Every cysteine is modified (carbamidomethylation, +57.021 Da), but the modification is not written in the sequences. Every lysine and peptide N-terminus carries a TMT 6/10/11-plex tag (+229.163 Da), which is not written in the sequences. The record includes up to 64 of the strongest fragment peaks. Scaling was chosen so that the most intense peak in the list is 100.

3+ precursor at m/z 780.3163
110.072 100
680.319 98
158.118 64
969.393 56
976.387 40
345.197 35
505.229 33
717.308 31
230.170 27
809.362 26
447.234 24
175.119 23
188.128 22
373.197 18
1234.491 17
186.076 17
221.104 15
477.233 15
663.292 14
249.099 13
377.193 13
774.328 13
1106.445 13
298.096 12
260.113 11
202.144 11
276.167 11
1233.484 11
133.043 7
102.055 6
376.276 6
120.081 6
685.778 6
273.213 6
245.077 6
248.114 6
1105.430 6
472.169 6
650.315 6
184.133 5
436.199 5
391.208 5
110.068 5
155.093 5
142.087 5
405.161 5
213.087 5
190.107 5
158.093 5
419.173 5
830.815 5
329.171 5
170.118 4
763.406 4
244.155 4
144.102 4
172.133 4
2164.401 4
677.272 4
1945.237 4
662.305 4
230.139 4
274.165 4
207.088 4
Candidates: {"DCPDGSDEQHCEPFCTR": 0.99}
PTMs: only the fixed ones
Formula: C90[13C]4H140N27[15N]O36S3
Explained intensity: 65%
Backbone bonds with an ion: 13 of 16
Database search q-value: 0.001
Protein: Sortilin-related receptor (Sorl1, O88307)
Protein positions: 1261-1277
Measured neutral mass: 2337.927 Da
Residues the ladder does not order: P3-D4, S6-D7, P13-F14
Annotation: y1 at 175.119, y2 at 276.167, y3 at 436.199, y5 at 680.319, y6 at 809.362, y7 at 969.393, y8 at 1106.445, b1 at 345.197, b2 at 505.229, b4 at 717.308, b5 at 774.328, b7 at 976.387, b8 at 1105.430, b9 at 1233.484, b10++ at 685.778, y1-NH3 at 158.093, y3-NH3 at 419.173, y5-H2O at 662.305, y5-NH3 at 663.292, a2 at 477.233, internal-PD at 213.087, internal-DE at 245.077, internal-HC at 298.096, internal-PFC at 405.161, internal-PDGSD at 472.169, imm E at 102.055, imm H at 110.072, imm F at 120.081, imm C(cam) at 133.043, cleaved tag at 230.170

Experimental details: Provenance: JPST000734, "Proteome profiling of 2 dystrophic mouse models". Organism of origin: Mus musculus. Sample details: strain: C57BL/6 background; material: tibialis anterior muscle; health: mixed: healthy and Duchenne muscular dystrophy models; multiplexed genotypes: wild type, mdx, mdx52 (3 mice each); fraction: IEF fraction 15. The proteins underwent trypsin digestion. Data were collected with HCD fragmentation on Q Exactive.